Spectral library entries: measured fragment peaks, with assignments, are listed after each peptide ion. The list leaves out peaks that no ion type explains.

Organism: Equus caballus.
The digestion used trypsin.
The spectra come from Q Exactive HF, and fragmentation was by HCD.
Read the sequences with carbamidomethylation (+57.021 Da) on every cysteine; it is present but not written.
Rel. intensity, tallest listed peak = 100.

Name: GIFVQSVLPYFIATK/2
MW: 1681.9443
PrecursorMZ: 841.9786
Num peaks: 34
101.071 10 Imm-Q
120.081 100 Imm-F
129.102 17 y1-H2O
136.076 15 Imm-Y
143.118 23 a2
147.112 9 y1
171.113 19 b2
200.139 12 internal-VQ-CO
216.098 9 internal-QS
219.149 28 internal-FV-CO
228.135 14 internal-VQ
247.143 13 internal-FV
248.159 7 y2
261.123 9 internal-PY
261.158 6 internal-IF
297.154 10 internal-VQS-H2O
315.168 9 internal-VQS
318.181 73 b3
319.198 19 y3
375.205 10 internal-FVQ
389.254 7 a4
408.191 26 internal-PYF
417.254 12 b4
432.283 12 y4
521.276 17 internal-LPYF
579.350 13 y5
592.314 15 internal-PYFIA
624.851 6 y11-H2O²⁺
839.467 80 y7
952.548 40 y8
1051.625 13 y9
1138.651 30 y10
1249.684 15 y11-NH3
1266.702 15 y11
Confidence: near certain